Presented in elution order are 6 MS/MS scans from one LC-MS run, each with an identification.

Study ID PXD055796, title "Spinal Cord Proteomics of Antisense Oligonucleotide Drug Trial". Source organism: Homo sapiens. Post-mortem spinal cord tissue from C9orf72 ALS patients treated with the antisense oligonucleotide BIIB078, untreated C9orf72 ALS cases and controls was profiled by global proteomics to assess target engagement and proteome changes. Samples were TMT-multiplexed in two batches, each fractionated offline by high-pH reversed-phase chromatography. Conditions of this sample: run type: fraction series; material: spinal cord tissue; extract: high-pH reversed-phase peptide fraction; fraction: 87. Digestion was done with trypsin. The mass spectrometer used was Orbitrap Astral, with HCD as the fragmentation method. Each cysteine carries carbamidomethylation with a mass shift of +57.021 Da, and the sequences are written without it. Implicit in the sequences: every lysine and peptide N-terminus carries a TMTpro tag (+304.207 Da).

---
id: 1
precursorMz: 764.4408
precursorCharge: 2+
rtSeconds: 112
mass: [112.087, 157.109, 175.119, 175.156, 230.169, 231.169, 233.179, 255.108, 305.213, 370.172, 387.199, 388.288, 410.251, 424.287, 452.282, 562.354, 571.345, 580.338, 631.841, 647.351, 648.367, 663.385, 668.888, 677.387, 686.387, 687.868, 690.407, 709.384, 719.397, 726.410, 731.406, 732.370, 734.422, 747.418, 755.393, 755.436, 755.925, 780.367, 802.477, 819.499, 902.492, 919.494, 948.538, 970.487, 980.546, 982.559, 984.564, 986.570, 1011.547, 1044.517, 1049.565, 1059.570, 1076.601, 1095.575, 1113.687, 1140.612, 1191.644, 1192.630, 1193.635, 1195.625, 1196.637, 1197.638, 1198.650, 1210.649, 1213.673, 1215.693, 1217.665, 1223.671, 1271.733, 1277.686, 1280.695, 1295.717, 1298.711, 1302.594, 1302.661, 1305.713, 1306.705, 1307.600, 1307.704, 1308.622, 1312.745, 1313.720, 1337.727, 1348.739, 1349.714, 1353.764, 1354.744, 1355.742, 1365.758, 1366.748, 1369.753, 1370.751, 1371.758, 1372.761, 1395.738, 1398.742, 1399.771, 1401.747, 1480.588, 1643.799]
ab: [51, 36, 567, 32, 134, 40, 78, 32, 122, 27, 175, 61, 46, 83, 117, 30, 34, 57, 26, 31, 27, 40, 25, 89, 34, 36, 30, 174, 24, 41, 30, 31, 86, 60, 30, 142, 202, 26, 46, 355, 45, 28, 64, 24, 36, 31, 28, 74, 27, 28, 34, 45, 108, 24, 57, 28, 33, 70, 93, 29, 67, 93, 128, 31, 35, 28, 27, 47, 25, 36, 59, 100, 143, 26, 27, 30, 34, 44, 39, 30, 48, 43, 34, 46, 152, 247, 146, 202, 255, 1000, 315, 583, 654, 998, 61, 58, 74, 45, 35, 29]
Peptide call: FQEKPDR (fairly confident)
Mods: only the fixed ones
Organism: Homo sapiens
Residues the ladder does not order: P5-D6
Marked peaks: imm. R-NH3 = 112.087; y1-H2O = 157.109; y1 = 175.119; tag ion = 305.213; y3-NH3 = 370.172; y3 = 387.199; y4 2+ = 410.251; a1 = 424.287; b1 = 452.282; b4 2+ = 571.345; b2 = 580.338; b6 2+ = 677.387; internal QEK = 690.407; b3 = 709.384; parent-H2O 2+ = 755.436; parent-NH3 2+ = 755.925; y4-NH3 = 802.477; y4 = 819.499; y5 = 948.538; y6-NH3 = 1059.570; y6 = 1076.601; b6 = 1353.764

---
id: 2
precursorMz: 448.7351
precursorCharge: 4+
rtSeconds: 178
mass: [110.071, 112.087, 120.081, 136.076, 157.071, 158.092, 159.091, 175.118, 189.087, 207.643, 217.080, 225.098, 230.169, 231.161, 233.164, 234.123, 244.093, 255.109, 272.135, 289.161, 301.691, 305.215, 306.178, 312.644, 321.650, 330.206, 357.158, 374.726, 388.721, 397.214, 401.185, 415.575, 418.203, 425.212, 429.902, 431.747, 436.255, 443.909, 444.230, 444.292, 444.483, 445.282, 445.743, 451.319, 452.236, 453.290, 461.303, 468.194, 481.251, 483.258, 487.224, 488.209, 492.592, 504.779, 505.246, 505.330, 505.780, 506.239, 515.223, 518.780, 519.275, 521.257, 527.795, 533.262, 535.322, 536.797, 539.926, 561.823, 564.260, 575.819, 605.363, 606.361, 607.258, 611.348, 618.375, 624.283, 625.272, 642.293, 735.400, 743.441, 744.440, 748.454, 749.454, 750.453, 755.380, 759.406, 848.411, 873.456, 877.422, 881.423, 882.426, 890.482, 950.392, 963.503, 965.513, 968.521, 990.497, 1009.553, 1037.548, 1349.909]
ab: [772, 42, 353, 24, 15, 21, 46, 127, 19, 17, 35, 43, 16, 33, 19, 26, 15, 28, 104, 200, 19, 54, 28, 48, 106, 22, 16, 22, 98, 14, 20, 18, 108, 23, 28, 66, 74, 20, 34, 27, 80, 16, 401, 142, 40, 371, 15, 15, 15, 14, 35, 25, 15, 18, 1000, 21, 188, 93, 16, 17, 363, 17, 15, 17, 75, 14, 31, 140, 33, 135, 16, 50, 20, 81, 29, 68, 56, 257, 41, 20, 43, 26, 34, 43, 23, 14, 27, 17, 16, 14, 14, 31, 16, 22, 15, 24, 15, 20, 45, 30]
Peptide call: RWENFIHSENR (confident)
Mods: only the fixed ones
Organism: Homo sapiens
Residues the ladder does not order: W2-E3
Marked peaks: imm. H = 110.071; imm. R-NH3 = 112.087; imm. F = 120.081; y1-NH3 = 158.092; imm. W = 159.091; y1 = 175.118; internal SE-CO = 189.087; internal SE = 217.080; internal HS = 225.098; b1 2+ = 231.161; internal EN = 244.093; y2-NH3 = 272.135; y2 = 289.161; tag ion = 305.215; y5-H2O 2+ = 312.644; y5 2+ = 321.650; b3 2+ = 388.721; y3 = 418.203; b7 3+ = 429.902; parent-H2O 4+ = 444.230; parent-NH3 4+ = 444.483; b4 2+ = 445.743; y4-H2O = 487.224; y4-NH3 = 488.209; b5 2+ = 519.275; y9-H2O 2+ = 564.260; b6 2+ = 575.819; y5-H2O = 624.283; y5-NH3 = 625.272; y5 = 642.293; y6 = 755.380; b3-NH3 = 759.406; b4-NH3 = 873.456; b4 = 890.482; a5 = 1009.553; b5 = 1037.548

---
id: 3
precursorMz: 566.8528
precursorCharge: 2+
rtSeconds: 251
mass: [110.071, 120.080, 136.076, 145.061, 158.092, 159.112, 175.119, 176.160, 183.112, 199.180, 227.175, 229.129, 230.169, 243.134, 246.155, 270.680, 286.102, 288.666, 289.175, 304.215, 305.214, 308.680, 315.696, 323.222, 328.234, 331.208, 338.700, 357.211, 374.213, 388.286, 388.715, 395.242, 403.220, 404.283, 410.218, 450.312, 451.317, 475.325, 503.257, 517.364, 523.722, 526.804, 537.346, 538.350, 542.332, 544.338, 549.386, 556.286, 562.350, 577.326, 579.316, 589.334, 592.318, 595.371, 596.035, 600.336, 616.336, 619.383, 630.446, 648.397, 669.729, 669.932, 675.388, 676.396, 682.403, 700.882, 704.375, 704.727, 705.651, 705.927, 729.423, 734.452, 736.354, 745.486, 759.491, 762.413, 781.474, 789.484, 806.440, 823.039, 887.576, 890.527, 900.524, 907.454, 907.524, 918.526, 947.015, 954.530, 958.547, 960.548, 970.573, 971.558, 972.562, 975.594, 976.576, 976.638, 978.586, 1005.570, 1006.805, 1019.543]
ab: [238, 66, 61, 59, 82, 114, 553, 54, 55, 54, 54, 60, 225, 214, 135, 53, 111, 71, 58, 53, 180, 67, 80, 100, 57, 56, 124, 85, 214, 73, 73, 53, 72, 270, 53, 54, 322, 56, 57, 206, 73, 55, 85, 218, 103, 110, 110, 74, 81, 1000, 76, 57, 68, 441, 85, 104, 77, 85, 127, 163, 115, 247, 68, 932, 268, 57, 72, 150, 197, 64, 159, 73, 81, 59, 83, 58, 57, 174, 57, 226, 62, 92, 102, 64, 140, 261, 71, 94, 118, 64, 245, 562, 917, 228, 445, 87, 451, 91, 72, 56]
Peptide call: VLLEQAR (fairly confident)
Mods: only the fixed ones
Organism: Homo sapiens
Residues the ladder does not order: none
Marked peaks: y1-NH3 = 158.092; y1 = 175.119; y2-NH3 = 229.129; y2 = 246.155; tag ion = 305.214; y5 2+ = 308.680; y3 = 374.213; b1 = 404.283; y4 = 503.257; b2 = 517.364; y5 = 616.336; b3 = 630.446; y6 = 729.423; b4 = 759.491
Further peaks fit a co-eluting peptide: SGQVLEVSGSK [z=3] - y1 = 451.317; y2 = 538.350; b3 = 577.326; y3 = 595.371; b4 = 676.396; y4 = 682.403; y5 = 781.474

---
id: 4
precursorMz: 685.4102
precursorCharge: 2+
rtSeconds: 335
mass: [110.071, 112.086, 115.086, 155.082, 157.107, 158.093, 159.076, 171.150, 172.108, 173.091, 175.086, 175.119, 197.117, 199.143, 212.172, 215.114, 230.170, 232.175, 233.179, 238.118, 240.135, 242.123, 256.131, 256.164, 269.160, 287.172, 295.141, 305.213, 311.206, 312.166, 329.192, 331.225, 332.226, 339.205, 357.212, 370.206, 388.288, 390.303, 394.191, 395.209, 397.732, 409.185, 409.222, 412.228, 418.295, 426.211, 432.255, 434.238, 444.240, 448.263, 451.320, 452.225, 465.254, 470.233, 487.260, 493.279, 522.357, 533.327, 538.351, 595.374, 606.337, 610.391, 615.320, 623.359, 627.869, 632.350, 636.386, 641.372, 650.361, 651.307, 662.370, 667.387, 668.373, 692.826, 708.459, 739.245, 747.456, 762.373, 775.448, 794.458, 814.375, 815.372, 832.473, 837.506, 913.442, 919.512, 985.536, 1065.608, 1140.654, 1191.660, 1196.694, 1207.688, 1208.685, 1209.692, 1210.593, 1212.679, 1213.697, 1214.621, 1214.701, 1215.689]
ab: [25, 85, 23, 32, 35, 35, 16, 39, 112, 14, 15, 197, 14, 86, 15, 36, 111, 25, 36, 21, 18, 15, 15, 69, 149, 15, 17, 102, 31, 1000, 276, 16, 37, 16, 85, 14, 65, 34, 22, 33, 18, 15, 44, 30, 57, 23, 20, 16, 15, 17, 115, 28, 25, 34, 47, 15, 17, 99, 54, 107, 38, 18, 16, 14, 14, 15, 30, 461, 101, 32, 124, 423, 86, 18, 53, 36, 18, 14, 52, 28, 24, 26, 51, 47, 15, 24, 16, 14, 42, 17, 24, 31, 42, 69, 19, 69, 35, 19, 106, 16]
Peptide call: LDELGSK (fairly confident)
Mods: only the fixed ones
Organism: Homo sapiens
Residues the ladder does not order: none
Marked peaks: tag ion = 305.213; a1 = 390.303; b1 = 418.295; y1 = 451.320; b2 = 533.327; y2 = 538.351; y3 = 595.374; b3 = 662.370; y4 = 708.459; a4 = 747.456; b4 = 775.448; b5 = 832.473; y5 = 837.506; b6 = 919.512

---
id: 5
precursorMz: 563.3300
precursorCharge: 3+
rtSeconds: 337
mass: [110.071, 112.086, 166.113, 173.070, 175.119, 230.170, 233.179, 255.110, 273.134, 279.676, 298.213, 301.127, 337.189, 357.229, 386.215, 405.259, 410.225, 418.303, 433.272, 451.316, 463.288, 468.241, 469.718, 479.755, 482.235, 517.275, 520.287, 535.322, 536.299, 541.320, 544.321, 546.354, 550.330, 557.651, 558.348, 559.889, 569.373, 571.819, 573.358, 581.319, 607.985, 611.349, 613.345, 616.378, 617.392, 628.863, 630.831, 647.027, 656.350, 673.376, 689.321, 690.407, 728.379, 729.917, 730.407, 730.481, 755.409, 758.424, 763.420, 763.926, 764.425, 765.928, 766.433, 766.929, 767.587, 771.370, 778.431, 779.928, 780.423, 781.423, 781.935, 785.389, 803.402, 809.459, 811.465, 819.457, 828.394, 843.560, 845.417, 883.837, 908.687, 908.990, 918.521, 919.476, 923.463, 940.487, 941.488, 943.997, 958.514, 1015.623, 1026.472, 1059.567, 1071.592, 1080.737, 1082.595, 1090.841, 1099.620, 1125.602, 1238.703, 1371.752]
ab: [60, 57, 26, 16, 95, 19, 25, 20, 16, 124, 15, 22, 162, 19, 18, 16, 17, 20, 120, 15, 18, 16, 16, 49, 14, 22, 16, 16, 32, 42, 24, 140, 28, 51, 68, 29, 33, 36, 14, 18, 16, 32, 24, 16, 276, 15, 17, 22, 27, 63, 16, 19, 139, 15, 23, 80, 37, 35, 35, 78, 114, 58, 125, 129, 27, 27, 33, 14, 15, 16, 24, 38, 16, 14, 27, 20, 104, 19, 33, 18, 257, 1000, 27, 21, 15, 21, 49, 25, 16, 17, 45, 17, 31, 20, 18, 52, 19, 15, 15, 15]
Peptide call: QLAIIGDDINRR (confident)
Mods: only the fixed ones
Organism: Homo sapiens
Residues the ladder does not order: G6-D7, I9-N10
Marked peaks: imm. R-NH3 = 112.086; y2 2+ = 166.113; y1 = 175.119; y4 2+ = 279.676; internal LAI = 298.213; y5 2+ = 337.189; b1 = 433.272; y8 2+ = 479.755; y9 2+ = 536.299; y4-NH3 = 541.320; b2 = 546.354; parent-NH3 3+ = 557.651; y4 = 558.348; y10 2+ = 571.819; b3 = 617.392; y5-NH3 = 656.350; y5 = 673.376; b4 = 730.481; y6-NH3 = 771.370; y7-NH3 = 828.394; b5 = 843.560; y7 = 845.417; y8-H2O = 940.487; y8-NH3 = 941.488; y8 = 958.514; b7 = 1015.623; y9 = 1071.592; y10-NH3 = 1125.602; y11-NH3 = 1238.703

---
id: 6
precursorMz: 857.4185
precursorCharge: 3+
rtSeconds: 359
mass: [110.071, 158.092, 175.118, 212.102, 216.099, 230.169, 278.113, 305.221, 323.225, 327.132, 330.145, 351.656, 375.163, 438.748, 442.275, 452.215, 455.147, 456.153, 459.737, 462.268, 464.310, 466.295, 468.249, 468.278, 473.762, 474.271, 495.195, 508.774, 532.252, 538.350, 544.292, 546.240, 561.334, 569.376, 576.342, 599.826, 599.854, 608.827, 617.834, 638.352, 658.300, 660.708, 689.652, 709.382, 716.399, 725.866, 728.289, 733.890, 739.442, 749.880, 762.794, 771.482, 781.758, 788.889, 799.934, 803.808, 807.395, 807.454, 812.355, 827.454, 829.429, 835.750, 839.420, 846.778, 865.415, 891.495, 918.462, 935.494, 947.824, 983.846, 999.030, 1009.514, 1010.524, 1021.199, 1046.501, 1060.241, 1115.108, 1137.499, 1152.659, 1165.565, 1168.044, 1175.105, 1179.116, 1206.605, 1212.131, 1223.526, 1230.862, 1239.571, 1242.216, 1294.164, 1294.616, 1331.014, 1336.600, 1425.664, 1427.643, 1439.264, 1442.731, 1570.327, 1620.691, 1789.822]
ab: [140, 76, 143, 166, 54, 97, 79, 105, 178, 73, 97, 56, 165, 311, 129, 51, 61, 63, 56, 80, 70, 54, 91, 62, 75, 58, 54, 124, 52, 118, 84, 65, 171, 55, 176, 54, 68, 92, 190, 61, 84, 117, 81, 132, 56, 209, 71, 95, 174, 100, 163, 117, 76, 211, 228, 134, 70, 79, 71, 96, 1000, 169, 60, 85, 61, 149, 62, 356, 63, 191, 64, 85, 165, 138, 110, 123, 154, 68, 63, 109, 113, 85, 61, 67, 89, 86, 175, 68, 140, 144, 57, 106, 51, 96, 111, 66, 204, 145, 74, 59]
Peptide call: YTIGHAWTTDYGCSDSK (fairly confident)
Mods: only the fixed ones
Organism: Homo sapiens
Residues the ladder does not order: T2-G4, W7-T8, T9-D10, G12-D15, S16-K17
Marked peaks: imm. H = 110.071; b5 2+ = 438.748; b1 = 468.278; b6 2+ = 474.271; y2 = 538.350; b8-H2O 2+ = 608.827; b8 2+ = 617.834; b10 2+ = 725.866; b4 = 739.442; b11 2+ = 807.395; y11 2+ = 812.355; y9 = 1336.600